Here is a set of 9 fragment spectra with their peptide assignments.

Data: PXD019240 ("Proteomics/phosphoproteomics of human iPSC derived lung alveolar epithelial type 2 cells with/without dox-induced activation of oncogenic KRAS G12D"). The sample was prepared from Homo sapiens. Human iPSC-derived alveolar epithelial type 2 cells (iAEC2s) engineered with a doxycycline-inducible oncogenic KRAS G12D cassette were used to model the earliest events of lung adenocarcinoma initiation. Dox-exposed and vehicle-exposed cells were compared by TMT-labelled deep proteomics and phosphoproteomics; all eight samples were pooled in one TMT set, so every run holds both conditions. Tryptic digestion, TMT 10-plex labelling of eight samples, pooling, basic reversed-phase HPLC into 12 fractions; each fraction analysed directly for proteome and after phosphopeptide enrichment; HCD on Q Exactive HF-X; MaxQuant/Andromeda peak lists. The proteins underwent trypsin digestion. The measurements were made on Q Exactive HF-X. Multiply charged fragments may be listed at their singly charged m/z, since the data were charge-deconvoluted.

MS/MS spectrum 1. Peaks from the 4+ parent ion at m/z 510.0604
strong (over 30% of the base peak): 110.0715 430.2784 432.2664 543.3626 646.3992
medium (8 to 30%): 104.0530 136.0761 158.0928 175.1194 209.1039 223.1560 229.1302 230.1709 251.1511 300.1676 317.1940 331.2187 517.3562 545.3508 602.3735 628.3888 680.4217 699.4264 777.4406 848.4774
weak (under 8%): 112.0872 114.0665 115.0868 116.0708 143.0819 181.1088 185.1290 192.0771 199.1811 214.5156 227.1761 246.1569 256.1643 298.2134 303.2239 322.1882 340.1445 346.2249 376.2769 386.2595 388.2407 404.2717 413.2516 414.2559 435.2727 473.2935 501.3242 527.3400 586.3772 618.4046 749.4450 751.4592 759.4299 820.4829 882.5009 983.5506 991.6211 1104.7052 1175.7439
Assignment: [+42.0106]-ALK[+229.1629]DYALEK[+229.1629]EK[+229.1629], 90%
Assignments: 230.1709 = whole tag; 136.0761 = Imm-Y; 699.4264 = b4; 1104.7052 = y5; 1175.7439 = y6; 991.6211 = y4; 376.2769 = y1

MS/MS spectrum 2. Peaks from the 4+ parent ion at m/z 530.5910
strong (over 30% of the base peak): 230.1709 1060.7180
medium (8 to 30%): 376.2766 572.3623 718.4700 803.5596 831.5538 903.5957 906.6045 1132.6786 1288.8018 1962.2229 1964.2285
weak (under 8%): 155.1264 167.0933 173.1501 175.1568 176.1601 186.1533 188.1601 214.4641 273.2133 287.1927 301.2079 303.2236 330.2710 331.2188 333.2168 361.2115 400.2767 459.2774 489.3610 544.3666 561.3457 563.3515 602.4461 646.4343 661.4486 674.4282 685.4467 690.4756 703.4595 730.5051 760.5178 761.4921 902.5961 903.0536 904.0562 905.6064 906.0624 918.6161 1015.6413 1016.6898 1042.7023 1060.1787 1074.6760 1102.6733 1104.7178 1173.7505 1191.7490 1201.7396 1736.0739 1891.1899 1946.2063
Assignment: [+229.1629]-MK[+229.1629]LPSSVGQK[+229.1629]K[+229.1629], 99%
Assignments: 230.1709 = whole tag; 376.2766 = y1; 831.5538 = b3; 1288.8018 = y8; 718.4700 = b2; 803.5596 = a3; 690.4756 = a2; 1060.1787 = prec^2; 918.6161 = y4; 361.2115 = b1; 1074.6760 = a6; 1191.7490 = y7; 1102.6733 = b6; 333.2168 = a1; 1015.6413 = b5; 1173.7505 = a7; 1201.7396 = b7; 1104.7178 = y6

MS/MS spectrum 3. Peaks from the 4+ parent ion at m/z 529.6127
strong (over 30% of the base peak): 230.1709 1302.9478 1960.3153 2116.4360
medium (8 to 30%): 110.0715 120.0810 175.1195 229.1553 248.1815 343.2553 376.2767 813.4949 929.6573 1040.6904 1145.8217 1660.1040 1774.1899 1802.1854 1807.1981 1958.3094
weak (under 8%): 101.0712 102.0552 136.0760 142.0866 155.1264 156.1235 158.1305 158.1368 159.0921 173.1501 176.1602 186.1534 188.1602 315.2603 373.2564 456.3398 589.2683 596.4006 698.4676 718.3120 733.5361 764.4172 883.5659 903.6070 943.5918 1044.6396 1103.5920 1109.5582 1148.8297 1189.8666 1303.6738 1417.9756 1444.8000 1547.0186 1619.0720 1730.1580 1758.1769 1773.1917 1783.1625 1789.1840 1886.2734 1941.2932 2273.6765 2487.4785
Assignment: [+229.1629]-LLLEDLVK[+229.1629]K[+229.1629]K[+229.1629], 99%
Assignments: 230.1709 = whole tag; 1302.9478 = y5; 376.2767 = y1; 813.4949 = b5; 343.2553 = b1; 1660.1040 = y8; 1417.9756 = y6; 456.3398 = b2; 315.2603 = a1; 1547.0186 = y7; 733.5361 = y2; 1773.1917 = y9; 698.4676 = b4; 1189.8666 = y4; 102.0552 = Imm-E

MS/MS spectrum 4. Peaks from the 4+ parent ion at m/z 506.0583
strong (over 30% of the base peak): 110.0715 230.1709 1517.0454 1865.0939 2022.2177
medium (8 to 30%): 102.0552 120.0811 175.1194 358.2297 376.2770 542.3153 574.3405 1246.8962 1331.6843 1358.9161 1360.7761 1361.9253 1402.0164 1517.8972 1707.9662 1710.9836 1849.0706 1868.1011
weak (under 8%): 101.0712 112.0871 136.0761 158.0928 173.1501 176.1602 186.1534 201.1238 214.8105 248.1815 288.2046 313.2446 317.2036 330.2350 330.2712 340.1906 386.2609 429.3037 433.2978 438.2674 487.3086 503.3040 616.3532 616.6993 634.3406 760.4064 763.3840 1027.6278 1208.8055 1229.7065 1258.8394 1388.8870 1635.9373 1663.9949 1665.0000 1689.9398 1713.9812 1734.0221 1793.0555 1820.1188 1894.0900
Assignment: [+229.1629]-QFEEQK[+229.1629]QK[+229.1629]LR, 90%
Assignments: 230.1709 = whole tag; 175.1194 = y1; 102.0552 = Imm-E; 358.2297 = b1; 120.0811 = Imm-F; 634.3406 = b3; 1665.0000 = y9 isotope; 101.0712 = Imm-Q; 1734.0221 = b8; 112.0871 = Imm-R-NH3; 1258.8394 = y6; 158.0928 = y1-NH3; 763.3840 = b4; 330.2350 = a1; 1663.9949 = y9; 288.2046 = y2

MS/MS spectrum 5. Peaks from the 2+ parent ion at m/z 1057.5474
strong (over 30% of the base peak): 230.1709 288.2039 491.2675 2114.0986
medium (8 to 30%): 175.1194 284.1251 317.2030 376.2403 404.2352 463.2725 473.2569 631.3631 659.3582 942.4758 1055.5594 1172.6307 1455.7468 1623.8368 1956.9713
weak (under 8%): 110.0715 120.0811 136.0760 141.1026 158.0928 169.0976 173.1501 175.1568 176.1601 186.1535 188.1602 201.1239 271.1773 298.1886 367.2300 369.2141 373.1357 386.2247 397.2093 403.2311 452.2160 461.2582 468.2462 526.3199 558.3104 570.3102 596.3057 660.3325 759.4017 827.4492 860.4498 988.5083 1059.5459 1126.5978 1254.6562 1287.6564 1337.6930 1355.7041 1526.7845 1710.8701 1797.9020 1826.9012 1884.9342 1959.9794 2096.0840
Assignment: [+229.1629]-SSSPAPADIAQTVQEDLR, 99%
Assignments: 288.2039 = y2; 2114.0986 = prec; 230.1709 = whole tag; 491.2675 = b3; 659.3582 = b5; 942.4758 = b8; 404.2352 = b2; 175.1194 = y1; 1172.6307 = y10; 463.2725 = a3; 1455.7468 = y13; 317.2030 = b1; 631.3631 = a5; 1623.8368 = y15; 284.1251 = internal-PAD; 376.2403 = a2; 1055.5594 = b9; 473.2569 = b3-H2O; 1126.5978 = b10; 1059.5459 = y9; 403.2311 = y3; 271.1773 = y2-NH3; 158.0928 = y1-NH3; 860.4498 = y7; 1710.8701 = y16; 1526.7845 = y14; 169.0976 = internal-PA; 397.2093 = internal-PADI; 827.4492 = b7; 759.4017 = y6; 1287.6564 = y11; 1797.9020 = y17; 452.2160 = internal-PAPAD; 1826.9012 = b16; 1254.6562 = b11; 386.2247 = b2-H2O; 988.5083 = y8; 468.2462 = internal-PADIA; 201.1239 = internal-TV; 141.1026 = internal-PA-CO; 596.3057 = internal-PADIAQ; 1337.6930 = b12-H2O; 570.3102 = b4-H2O; 373.1357 = internal-QED; 660.3325 = y5; 1355.7041 = b12

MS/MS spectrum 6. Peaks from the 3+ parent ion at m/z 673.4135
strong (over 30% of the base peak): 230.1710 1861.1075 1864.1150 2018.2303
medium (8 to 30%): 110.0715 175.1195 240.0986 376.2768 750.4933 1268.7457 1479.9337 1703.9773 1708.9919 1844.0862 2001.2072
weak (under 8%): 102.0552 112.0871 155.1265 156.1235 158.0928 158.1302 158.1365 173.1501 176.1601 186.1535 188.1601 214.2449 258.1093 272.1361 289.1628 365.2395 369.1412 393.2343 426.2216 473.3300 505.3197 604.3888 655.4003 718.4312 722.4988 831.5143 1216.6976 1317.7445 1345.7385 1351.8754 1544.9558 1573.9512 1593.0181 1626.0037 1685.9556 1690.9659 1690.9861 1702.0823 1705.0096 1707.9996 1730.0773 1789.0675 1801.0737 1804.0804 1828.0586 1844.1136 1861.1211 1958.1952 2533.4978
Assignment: [+229.1629]-YK[+229.1629]PFK[+229.1629]QLHNR, 99%
Assignments: 2018.2303 = prec; 230.1710 = whole tag; 175.1195 = y1; 1268.7457 = y8; 1479.9337 = b6; 110.0715 = Imm-H; 750.4933 = b2; 393.2343 = b1; 722.4988 = a2; 1593.0181 = b7; 289.1628 = y2; 1702.0823 = a8; 365.2395 = a1; 1730.0773 = b8; 112.0871 = Imm-R-NH3; 272.1361 = y2-NH3; 1844.1136 = b9; 158.0928 = y1-NH3; 1626.0037 = y9; 1351.8754 = b5; 426.2216 = y3

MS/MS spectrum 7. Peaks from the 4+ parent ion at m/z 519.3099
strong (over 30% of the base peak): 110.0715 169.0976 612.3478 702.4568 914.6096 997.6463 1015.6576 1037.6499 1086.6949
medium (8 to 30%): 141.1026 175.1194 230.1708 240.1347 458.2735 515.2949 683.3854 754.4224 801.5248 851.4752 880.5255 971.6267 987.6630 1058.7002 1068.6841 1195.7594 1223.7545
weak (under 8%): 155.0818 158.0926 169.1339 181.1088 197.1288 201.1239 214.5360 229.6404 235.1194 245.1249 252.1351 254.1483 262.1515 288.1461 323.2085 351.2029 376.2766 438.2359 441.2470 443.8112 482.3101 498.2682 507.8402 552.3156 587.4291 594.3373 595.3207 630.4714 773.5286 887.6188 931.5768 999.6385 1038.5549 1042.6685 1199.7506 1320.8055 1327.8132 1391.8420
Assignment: [+229.1629]-K[+229.1629]DVLTAHPAAPGPVSR, 99%
Assignments: 110.0715 = Imm-H; 1086.6949 = b6; 612.3478 = y6; 1015.6576 = b5; 702.4568 = b2; 997.6463 = b5-H2O; 169.0976 = internal-PA; 914.6096 = b4; 1195.7594 = a7; 683.3854 = y7; 1223.7545 = b7; 1068.6841 = b6-H2O; 801.5248 = b3; 1058.7002 = a6; 515.2949 = y5; 754.4224 = y8; 141.1026 = internal-PA-CO; 851.4752 = y9; 230.1708 = whole tag; 987.6630 = a5; 240.1347 = internal-PAA; 175.1194 = y1; 458.2735 = y4; 595.3207 = y6-NH3; 155.0818 = internal-PG; 169.1339 = internal-PV-CO; 351.2029 = internal-PGPV; 1391.8420 = b9; 498.2682 = y5-NH3; 197.1288 = internal-PV; 441.2470 = y4-NH3; 235.1194 = internal-HP; 245.1249 = y2-NH3; 229.6404 = y4^2; 262.1515 = y2; 594.3373 = y6-H2O; 587.4291 = b1; 773.5286 = a3; 252.1351 = internal-PGP; 254.1483 = internal-GPV; 1320.8055 = b8; 158.0926 = y1-NH3; 438.2359 = internal-PGPVS

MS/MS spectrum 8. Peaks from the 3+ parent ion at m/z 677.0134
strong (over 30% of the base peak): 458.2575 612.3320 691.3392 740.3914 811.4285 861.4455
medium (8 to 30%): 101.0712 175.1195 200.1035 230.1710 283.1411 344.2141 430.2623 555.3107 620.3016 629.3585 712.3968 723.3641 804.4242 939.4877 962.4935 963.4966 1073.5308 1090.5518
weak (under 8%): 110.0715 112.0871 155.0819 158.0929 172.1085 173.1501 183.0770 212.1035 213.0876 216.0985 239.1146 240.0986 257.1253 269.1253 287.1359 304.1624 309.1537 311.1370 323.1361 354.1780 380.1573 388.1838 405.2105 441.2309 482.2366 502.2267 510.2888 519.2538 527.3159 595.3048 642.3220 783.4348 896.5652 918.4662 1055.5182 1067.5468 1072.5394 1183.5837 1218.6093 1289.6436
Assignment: [+229.1629]-NNPGQAQQTGLATNTER, 99%
Assignments: 458.2575 = b2; 612.3320 = b4; 740.3914 = b5; 861.4455 = y8; 811.4285 = b6; 691.3392 = y6; 175.1195 = y1; 101.0712 = Imm-Q; 230.1710 = whole tag; 620.3016 = y5; 283.1411 = internal-PGQ; 555.3107 = b3; 712.3968 = a5; 1090.5518 = y10; 344.2141 = b1; 962.4935 = y9; 723.3641 = b5-NH3; 430.2623 = a2; 939.4877 = b7; 1073.5308 = y10-NH3; 200.1035 = internal-QA; 804.4242 = y7; 519.2538 = y4; 172.1085 = internal-QA-CO; 212.1035 = internal-NP; 595.3048 = b4-NH3; 783.4348 = a6; 257.1253 = internal-QQ; 269.1253 = internal-NPG; 502.2267 = y4-NH3; 304.1624 = y2; 287.1359 = y2-NH3; 158.0929 = y1-NH3; 155.0819 = internal-PG; 388.1838 = y3-NH3; 1067.5468 = b8; 441.2309 = b2-NH3; 216.0985 = internal-TN; 354.1780 = internal-PGQA; 527.3159 = a3; 405.2105 = y3; 1218.6093 = y11; 1072.5394 = y10-H2O; 482.2366 = internal-PGQAQ; 1289.6436 = y12; 112.0871 = Imm-R-NH3

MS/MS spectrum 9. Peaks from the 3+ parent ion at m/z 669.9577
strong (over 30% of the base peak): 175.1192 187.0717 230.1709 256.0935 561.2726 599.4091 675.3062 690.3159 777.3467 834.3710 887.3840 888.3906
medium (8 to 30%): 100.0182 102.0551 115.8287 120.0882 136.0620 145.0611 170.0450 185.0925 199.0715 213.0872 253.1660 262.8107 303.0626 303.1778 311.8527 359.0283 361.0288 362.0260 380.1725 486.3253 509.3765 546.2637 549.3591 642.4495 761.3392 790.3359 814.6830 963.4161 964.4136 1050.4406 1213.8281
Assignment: [+229.1629]-ESDESGESAPDEGGEGAR, 99%
Assignments: 675.3062 = y7; 887.3840 = y9; 230.1709 = whole tag; 834.3710 = b6; 561.2726 = b3; 690.3159 = b4; 187.0717 = internal-GE; 777.3467 = b5; 175.1192 = y1; 102.0551 = Imm-E; 790.3359 = y8; 546.2637 = y6; 185.0925 = internal-PD-CO; 213.0872 = internal-PD; 303.1778 = y3; 963.4161 = b7; 1050.4406 = b8; 145.0611 = internal-SG